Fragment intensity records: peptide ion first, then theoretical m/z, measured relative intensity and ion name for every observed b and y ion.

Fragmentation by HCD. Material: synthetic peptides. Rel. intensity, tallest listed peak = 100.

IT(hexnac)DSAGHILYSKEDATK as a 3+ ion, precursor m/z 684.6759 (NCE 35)
BEGIN PEAKS
(147.113,20) (y1+)
(248.160,36) (y2+)
(319.198,45) (y3+)
(434.225,36) (y4+)
(563.267,26) (y5+)
(652.846,11) (y11++)
(681.357,11) (y12++)
(691.362,8) (y6+)
(716.875,7) (y13++)
(760.391,46) (y14++)
(778.394,61) (y7+)
(817.905,41) (y15++)
(941.457,58) (y8+)
(1054.542,100) (y9+)
(1167.626,48) (y10+)
(1304.684,11) (y11+)
(1361.706,17) (y12+)
END PEAKS

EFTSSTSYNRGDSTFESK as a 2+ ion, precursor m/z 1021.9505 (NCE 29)
BEGIN PEAKS
(147.113,24) (y1+)
(234.145,100) (y2+)
(277.118,34) (b2+)
(363.187,32) (y3+)
(378.166,11) (b3+)
(465.198,6) (b4+)
(510.256,22) (y4+)
(611.304,10) (y5+)
(698.336,41) (y6+)
(740.310,4) (b7+)
(746.339,10) (y13++)
(789.855,5) (y14++)
(813.362,4) (y7+)
(833.371,19) (y15++)
(870.384,10) (y8+)
(883.895,36) (y16++)
(957.429,19) (y17++)
(1026.485,4) (y9+)
(1140.528,15) (y10+)
(1173.517,8) (b10+)
(1303.591,15) (y11+)
(1345.566,40) (b12+)
(1390.623,19) (y12+)
(1432.598,6) (b13+)
(1491.671,5) (y13+)
(1533.645,12) (b14+)
(1578.703,11) (y14+)
(1665.735,10) (y15+)
(1680.714,11) (b15+)
(1809.756,15) (b16+)
END PEAKS

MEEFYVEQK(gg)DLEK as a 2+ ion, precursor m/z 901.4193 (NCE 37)
BEGIN PEAKS
(147.113,11) (y1+)
(261.090,100) (b2+)
(276.155,6) (y2+)
(389.239,11) (y3+)
(390.133,66) (b3+)
(504.266,23) (y4+)
(537.201,8) (b4+)
(700.265,2) (b5+)
(746.404,27) (y5+)
(874.463,14) (y6+)
(1003.505,37) (y7+)
(1102.574,33) (y8+)
(1265.637,20) (y9+)
(1412.706,6) (y10+)
(1541.748,2) (y11+)
END PEAKS

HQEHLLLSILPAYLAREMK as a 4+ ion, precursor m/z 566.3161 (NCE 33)
BEGIN PEAKS
(147.113,14) (y1+)
(266.125,9) (b2+)
(266.617,45) (b4++)
(278.153,14) (y2+)
(323.159,74) (b5++)
(374.213,2) (y6++)
(379.701,43) (b6++)
(395.167,8) (b3+)
(436.243,24) (b7++)
(455.744,9) (y7++)
(479.759,38) (b8++)
(532.226,85) (b4+)
(539.789,100) (y9++)
(563.297,5) (y4+)
(592.843,11) (b10++)
(596.331,28) (y10++)
(634.334,29) (y5+)
(645.310,39) (b5+)
(652.873,5) (y11++)
(696.389,20) (y12++)
(747.418,29) (y6+)
(752.931,16) (y13++)
(758.394,20) (b6+)
(809.473,5) (y14++)
(871.478,5) (b7+)
(910.482,31) (y7+)
(958.510,7) (b8+)
(981.519,21) (y8+)
(1071.595,3) (b9+)
(1078.571,95) (y9+)
(1184.679,3) (b10+)
(1191.655,5) (y10+)
END PEAKS

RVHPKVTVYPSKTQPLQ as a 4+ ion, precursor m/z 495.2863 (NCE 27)
BEGIN PEAKS
(147.076,100) (y1+)
(197.121,1) (b3++)
(260.160,6) (y2+)
(309.695,9) (b5++)
(357.213,14) (y3+)
(359.230,15) (b6++)
(360.882,6) (b9+++)
(393.236,43) (b3+)
(409.753,9) (b7++)
(449.753,13) (y8++)
(459.288,66) (b8++)
(490.288,3) (b4+)
(498.624,1) (b13+++)
(531.285,2) (y9++)
(540.819,67) (b9++)
(541.311,92) (b14+++)
(573.662,14) (b15+++)
(589.346,4) (b10++)
(611.356,26) (b16+++)
(618.383,3) (b5+)
(632.862,7) (b11++)
(696.909,4) (b12++)
(714.414,3) (y6+)
(717.452,4) (b6+)
(801.446,6) (y7+)
(811.462,6) (b14++)
(898.499,18) (y8+)
(917.568,3) (b8+)
(1080.631,5) (b9+)
END PEAKS

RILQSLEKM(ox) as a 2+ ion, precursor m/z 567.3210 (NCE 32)
BEGIN PEAKS
(166.053,71) (y1+)
(270.192,3) (b2+)
(294.148,27) (y2+)
(299.687,2) (b5++)
(383.277,6) (b3+)
(423.191,7) (y3+)
(484.798,1) (b8++)
(511.335,13) (b4+)
(598.367,19) (b5+)
(623.307,2) (y5+)
(711.451,34) (b6+)
(840.494,100) (b7+)
(968.589,32) (b8+)
END PEAKS

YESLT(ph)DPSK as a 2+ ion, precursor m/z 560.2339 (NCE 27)
BEGIN PEAKS
(147.113,7) (y1+)
(234.145,3) (y2+)
(293.113,72) (b2+)
(331.198,37) (y3+)
(380.145,10) (b3+)
(414.181,3) (y7++)
(446.225,9) (y4+)
(478.702,2) (y8++)
(493.229,5) (b4+)
(627.239,5) (y5+)
(740.323,3) (y6+)
(789.270,4) (b6+)
(827.355,100) (y7+)
(956.397,11) (y8+)
END PEAKS